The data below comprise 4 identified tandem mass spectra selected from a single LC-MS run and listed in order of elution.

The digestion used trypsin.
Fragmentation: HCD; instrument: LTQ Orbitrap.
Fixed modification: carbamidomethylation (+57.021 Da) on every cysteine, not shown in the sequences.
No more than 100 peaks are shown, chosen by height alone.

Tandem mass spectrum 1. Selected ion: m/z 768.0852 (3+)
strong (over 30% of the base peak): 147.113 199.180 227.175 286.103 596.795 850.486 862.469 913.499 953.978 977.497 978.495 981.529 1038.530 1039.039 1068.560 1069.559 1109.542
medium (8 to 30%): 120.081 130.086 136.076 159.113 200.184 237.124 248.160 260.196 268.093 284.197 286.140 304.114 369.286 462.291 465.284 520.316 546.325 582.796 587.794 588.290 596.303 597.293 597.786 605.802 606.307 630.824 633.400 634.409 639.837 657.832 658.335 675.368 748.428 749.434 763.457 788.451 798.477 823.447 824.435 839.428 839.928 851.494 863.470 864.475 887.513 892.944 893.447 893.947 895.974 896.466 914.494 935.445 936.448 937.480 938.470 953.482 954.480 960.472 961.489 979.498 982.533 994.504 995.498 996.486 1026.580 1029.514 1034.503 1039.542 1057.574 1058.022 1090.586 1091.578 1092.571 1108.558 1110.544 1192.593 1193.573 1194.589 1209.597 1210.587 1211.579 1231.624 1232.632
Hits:
- IIGIDLGTTNSCVAVLEGDKVK [99%]
Formula: C99H172N26O34S
Precursor error: +3.8 ppm
Precursor neutral mass: 2301.234 Da
Annotated peaks:
| m/z | ion |
|---|---|
| 130.086 | y1-NH3 |
| 147.113 | y1 |
| 199.180 | a2 |
| 200.184 | a2+i |
| 227.175 | b2 |
| 284.197 | b3 |
| 286.140 | int(GID) |
| 520.316 | y10-H2O²⁺ |
| 546.325 | y5 |
| 658.335 | y6-NH3 |
| 675.368 | y6 |
| 788.451 | y7 |
| 839.428 | y16²⁺ |
| 839.928 | y16²⁺+i |
| 887.513 | y8 |
| 895.974 | y17²⁺ |
| 953.482 | y18²⁺ |
| 953.978 | y18²⁺+i |
| 954.480 | y18²⁺+2i |
| 981.529 | b10-NH3 |
| 982.533 | b10-NH3+i |
| 1038.530 | y20²⁺ |
| 1039.039 | y20²⁺+i |
| 1039.542 | y20²⁺+2i |
| 1068.560 | b11-NH3 |
| 1069.559 | b11-NH3+i |

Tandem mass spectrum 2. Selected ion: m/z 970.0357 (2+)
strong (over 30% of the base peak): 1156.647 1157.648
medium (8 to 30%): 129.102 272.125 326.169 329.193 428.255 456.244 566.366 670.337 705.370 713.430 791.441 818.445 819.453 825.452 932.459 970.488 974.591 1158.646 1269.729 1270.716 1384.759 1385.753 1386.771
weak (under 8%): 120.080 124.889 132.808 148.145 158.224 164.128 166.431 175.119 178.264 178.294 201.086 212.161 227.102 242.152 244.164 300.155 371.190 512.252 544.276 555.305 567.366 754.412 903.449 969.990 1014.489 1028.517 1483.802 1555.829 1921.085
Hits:
- AIAEAVDIPQILYNVPGR [99%]
Formula: C88H143N23O26
Precursor error: -0.3 ppm
Precursor neutral mass: 1938.057 Da
Annotated peaks:
| m/z | ion |
|---|---|
| 175.119 | y1 |
| 201.086 | int(AE) |
| 272.125 | int(AEA) |
| 300.155 | int(EAV) |
| 326.169 | int(DIP) |
| 329.193 | y3 |
| 371.190 | int(AEAV) |
| 428.255 | y4 |
| 456.244 | b5 |
| 555.305 | b6 |
| 670.337 | b7 |
| 705.370 | y6 |
| 818.445 | y7 |
| 819.453 | y7+i |
| 1156.647 | y10 |
| 1157.648 | y10+i |
| 1158.646 | y10+2i |
| 1269.729 | y11 |
| 1384.759 | y12 |
| 1385.753 | y12+i |
| 1483.802 | y13 |

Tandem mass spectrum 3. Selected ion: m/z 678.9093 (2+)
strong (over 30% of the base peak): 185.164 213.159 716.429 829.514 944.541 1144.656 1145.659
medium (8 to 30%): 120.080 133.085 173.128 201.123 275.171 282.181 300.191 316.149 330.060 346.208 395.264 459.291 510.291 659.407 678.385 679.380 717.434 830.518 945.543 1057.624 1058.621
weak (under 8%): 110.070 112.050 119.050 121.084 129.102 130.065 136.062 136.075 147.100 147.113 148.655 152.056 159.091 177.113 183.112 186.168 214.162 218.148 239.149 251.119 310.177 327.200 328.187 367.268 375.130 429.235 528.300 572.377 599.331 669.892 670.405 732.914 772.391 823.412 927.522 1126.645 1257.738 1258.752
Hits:
- VLSLDLGSLLAGAK [99%]
Formula: C61H109N15O19
Precursor error: +1.2 ppm
Precursor neutral mass: 1355.804 Da
Annotated peaks:
| m/z | ion |
|---|---|
| 129.102 | y1-H2O |
| 147.113 | y1 |
| 185.164 | a2 |
| 186.168 | a2+i |
| 201.123 | y2-NH3 |
| 213.159 | b2 |
| 214.162 | b2+i |
| 218.148 | y2 |
| 275.171 | y3 |
| 282.181 | b3-H2O |
| 300.191 | b3 |
| 316.149 | int(SLD) |
| 346.208 | y4 |
| 395.264 | b4-H2O |
| 429.235 | int(LSLD) |
| 459.291 | y5 |
| 510.291 | b5-H2O |
| 528.300 | b5 |
| 572.377 | y6 |
| 659.407 | y7 |
| 716.429 | y8 |
| 717.434 | y8+i |
| 829.514 | y9 |
| 830.518 | y9+i |
| 944.541 | y10 |
| 945.543 | y10+i |
| 1057.624 | y11 |
| 1058.621 | y11+i |
| 1126.645 | y12-H2O |
| 1144.656 | y12 |
| 1145.659 | y12+i |
| 1257.738 | y13 |
| 1258.752 | y13+i |

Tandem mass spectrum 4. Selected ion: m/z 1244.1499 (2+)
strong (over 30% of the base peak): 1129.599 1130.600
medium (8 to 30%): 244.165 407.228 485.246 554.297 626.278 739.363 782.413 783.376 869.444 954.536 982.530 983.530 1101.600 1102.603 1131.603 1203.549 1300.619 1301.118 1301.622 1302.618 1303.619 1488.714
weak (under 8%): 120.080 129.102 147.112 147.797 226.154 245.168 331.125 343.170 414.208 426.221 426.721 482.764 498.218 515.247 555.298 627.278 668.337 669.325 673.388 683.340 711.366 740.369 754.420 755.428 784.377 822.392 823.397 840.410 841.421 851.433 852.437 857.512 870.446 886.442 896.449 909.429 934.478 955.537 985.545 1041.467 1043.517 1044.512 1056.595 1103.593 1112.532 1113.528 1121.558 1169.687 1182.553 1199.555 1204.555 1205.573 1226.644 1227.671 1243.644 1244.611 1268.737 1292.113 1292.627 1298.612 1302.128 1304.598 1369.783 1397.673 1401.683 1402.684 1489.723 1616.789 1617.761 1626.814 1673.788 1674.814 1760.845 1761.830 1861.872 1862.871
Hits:
- TNDIAGDGTTTATVLAQAILNEGIK [90%]
Formula: C105H179N29O40
Precursor error: -0.5 ppm
Precursor neutral mass: 2486.285 Da
Annotated peaks:
| m/z | ion |
|---|---|
| 129.102 | y1-H2O |
| 147.112 | y1 |
| 331.125 | b3 |
| 498.218 | b5-NH3 |
| 515.247 | b5 |
| 673.388 | y6 |
| 857.512 | y8 |
| 1056.595 | y10 |
| 1169.687 | y11 |
| 1268.737 | y12 |
| 1300.619 | b14-H2O |
| 1301.622 | b14-H2O+i |
| 1302.618 | b14-H2O+2i |
| 1303.619 | b14-H2O+3i |
| 1369.783 | y13 |